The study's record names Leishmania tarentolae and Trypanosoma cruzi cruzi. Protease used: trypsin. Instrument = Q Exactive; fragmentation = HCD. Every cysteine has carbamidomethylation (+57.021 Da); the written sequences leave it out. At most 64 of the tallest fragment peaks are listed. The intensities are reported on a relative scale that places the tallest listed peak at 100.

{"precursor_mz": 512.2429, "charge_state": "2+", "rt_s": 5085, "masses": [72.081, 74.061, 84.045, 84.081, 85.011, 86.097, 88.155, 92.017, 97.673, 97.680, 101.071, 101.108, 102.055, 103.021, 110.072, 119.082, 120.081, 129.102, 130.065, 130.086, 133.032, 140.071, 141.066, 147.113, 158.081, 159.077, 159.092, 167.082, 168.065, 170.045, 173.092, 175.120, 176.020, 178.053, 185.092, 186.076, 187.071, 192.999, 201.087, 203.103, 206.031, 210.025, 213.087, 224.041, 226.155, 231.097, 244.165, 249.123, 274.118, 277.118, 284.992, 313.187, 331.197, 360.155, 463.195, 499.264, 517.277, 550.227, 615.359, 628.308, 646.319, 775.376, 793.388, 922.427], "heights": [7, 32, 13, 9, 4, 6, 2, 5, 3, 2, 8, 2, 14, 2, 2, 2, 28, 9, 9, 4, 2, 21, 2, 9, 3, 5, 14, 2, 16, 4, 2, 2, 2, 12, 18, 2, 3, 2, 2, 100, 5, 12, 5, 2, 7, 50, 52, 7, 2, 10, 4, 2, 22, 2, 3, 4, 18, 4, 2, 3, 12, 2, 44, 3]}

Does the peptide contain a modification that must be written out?
The answer is no.

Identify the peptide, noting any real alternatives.
TEFEWSPK
Posterior probability: 0.99

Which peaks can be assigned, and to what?
147.113,y1
244.165,y2
331.197,y3
517.277,y4
646.319,y5
793.388,y6
922.427,y7
231.097,b2
129.102,y1-H2O
130.086,y1-NH3
226.155,y2-H2O
313.187,y3-H2O
499.264,y4-H2O
628.308,y5-H2O
775.376,y6-H2O
213.087,b2-H2O
360.155,b3-H2O
74.061,a1
203.103,a2
167.082,int. SP-H2O
185.092,int. SP
249.123,int. EF-CO
274.118,int. WS
277.118,int. EF
463.195,int. FEW
550.227,int. FEWS
84.045,E-H2O immonium
84.081,K-NH3 immonium
101.108,K immonium
102.055,E immonium
120.081,F immonium
159.092,W immonium

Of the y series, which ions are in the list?
y1, y2, y3, y4, y5, y6 and y7.

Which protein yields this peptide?
Ribosomal protein S8 (LtaPh_1808100, A0A640KDX6, Leishmania tarentolae), residues 251 to 258 (not unique: other genes encoding it, 4).

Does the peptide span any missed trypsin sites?
No, none.